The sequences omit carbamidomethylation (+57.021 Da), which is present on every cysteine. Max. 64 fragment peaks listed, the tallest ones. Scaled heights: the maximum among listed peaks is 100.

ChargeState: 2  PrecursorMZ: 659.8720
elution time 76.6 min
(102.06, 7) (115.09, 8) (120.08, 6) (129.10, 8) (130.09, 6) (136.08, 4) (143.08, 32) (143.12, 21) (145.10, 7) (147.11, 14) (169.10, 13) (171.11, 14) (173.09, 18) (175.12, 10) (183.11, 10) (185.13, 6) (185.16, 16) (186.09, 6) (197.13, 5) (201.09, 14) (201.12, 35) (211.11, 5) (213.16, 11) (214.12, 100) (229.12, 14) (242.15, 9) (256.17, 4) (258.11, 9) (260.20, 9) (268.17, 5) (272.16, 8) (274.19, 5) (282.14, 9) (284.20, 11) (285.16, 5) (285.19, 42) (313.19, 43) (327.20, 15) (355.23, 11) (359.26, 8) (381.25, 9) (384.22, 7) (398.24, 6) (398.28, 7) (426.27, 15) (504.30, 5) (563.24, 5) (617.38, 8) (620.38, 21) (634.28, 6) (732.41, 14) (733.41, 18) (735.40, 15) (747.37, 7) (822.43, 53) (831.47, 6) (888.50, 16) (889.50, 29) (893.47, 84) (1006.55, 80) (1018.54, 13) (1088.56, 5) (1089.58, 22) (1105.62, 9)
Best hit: AAAVLASDGGFVIK
Posterior probability: 99%
Modified residues: none; Formula: C60H99N15O18; Share of listed intensity explained: 63%; Cleavages seen: 10 of 13; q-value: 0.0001; Precursor neutral mass: 1317.729 Da
Annotated peaks:
(102.06, 7)(?) (115.09, 8)(a_2) (120.08, 6)(imm. F) (129.10, 8)(y_1-18) (130.09, 6)(y_1-17) (136.08, 4)(?) (143.08, 32)(b_2) (143.12, 21)(int(AV-28)) (145.10, 7)(?) (147.11, 14)(y_1) (169.10, 13)(?) (171.11, 14)(int(AV)) (173.09, 18)(?) (175.12, 10)(?) (183.11, 10)(?) (185.13, 6)(int(LA)) (185.16, 16)(int(VL-28)) (186.09, 6)(?) (197.13, 5)(?) (201.09, 14)(?) (201.12, 35)(?) (211.11, 5)(?) (213.16, 11)(int(VL)) (214.12, 100)(b_3) (229.12, 14)(?) (242.15, 9)(int(AAV)) (256.17, 4)(?) (258.11, 9)(?) (260.20, 9)(y_2) (268.17, 5)(?) (272.16, 8)(int(LAS)) (274.19, 5)(?) (282.14, 9)(?) (284.20, 11)(int(AVL)) (285.16, 5)(?) (285.19, 42)(a_4) (313.19, 43)(b_4) (327.20, 15)(?) (355.23, 11)(int(AAVL)) (359.26, 8)(y_3) (381.25, 9)(?) (384.22, 7)(?) (398.24, 6)(?) (398.28, 7)(?) (426.27, 15)(b_5) (504.30, 5)(?) (563.24, 5)(?) (617.38, 8)(?) (620.38, 21)(y_6) (634.28, 6)(?) (732.41, 14)(?) (733.41, 18)(?) (735.40, 15)(y_7) (747.37, 7)(?) (822.43, 53)(y_8) (831.47, 6)(?) (888.50, 16)(?) (889.50, 29)(?) (893.47, 84)(y_9) (1006.55, 80)(y_10) (1018.54, 13)(?) (1088.56, 5)(?) (1089.58, 22)(?) (1105.62, 9)(y_11)
Likely interfering peptide: EVAEGVDIMVVR (2+, m/z 658.85): y_1 175.12, b_2 229.12, y_2 274.19, y_4 504.30, y_5 617.38, y_6 732.41, y_8 888.50

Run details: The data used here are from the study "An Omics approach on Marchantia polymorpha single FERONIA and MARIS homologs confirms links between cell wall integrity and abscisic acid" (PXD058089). The sample originates from Marchantia polymorpha. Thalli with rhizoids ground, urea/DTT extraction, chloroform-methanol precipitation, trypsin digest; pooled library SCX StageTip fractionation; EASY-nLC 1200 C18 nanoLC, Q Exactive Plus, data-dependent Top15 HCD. Conditions of this sample: run type: fraction series; material: thallus with rhizoids; pooled conditions: Tak-1, Tak-2, Mpfer-1, Mpmri-1; extract: strong cation exchange fractionation; fraction: SCX fraction 5. Proteins were proteolysed with trypsin. Note that the data were acquired on Q Exactive Plus with HCD fragmentation.